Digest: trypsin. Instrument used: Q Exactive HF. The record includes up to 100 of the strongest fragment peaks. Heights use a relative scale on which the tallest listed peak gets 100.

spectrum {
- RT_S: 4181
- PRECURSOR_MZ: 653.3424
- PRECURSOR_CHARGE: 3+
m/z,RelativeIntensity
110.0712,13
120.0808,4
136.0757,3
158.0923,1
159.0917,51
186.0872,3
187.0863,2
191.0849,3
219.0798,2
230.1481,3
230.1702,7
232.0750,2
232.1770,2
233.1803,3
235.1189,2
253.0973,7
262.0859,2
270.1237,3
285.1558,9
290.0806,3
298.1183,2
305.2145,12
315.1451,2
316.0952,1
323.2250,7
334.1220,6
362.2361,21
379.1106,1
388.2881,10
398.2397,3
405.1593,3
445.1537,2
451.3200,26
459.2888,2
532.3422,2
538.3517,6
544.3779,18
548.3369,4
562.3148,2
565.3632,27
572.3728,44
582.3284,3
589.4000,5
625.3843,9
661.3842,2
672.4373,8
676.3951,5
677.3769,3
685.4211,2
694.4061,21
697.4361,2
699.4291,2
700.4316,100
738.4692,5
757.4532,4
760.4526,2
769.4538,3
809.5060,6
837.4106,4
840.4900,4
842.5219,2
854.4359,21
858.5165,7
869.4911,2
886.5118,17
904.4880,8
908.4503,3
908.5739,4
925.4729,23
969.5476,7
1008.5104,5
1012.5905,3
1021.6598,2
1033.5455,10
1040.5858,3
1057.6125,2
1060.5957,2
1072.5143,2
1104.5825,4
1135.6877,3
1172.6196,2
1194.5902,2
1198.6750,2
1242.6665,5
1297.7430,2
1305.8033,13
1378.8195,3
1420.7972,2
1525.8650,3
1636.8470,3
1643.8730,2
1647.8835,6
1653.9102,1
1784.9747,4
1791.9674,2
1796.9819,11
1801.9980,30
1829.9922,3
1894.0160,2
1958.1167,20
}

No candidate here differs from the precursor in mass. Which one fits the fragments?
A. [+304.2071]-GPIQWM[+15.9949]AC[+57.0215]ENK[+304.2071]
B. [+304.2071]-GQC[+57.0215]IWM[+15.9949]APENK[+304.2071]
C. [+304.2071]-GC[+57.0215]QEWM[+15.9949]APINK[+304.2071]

Candidate A: [+304.2071]-GPIQWM[+15.9949]AC[+57.0215]ENK[+304.2071].

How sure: 0.99
Fragment annotation: y1 +K[+304.2071] 451.3200, y2 +N 565.3632, y3 +E 694.4061, y4 +C[+57.0215] 854.4359, y5 +A 925.4729, y6 +M[+15.9949] 1072.5143, b1 +[+304.2071]-G 362.2361, b2 +P 459.2888, b3 +I 572.3728, b4 +Q 700.4316, b5 +W 886.5118, b6 +M[+15.9949] 1033.5455, b7 +A 1104.5825, y2-17 548.3369, y3-18 676.3951, y3-17 677.3769, y4-17 837.4106, y5-17 908.4503, y6-64 1008.5104, y7-64 1194.5902, b5-17 869.4911, b6-64 969.5476, b7-64 1040.5858, a3 544.3779, a4 672.4373, a5 858.5165, M[+15.9949]A-28 internal 191.0849, M[+15.9949]A internal 219.0798, AC[+57.0215] internal 232.0750, C[+57.0215]E-28 internal 262.0859, C[+57.0215]E internal 290.0806, QW internal 315.1451, WM[+15.9949] internal 334.1220, M[+15.9949]AC[+57.0215] internal 379.1106, WM[+15.9949]A internal 405.1593, imm(W) 159.0917, tag ion 305.2145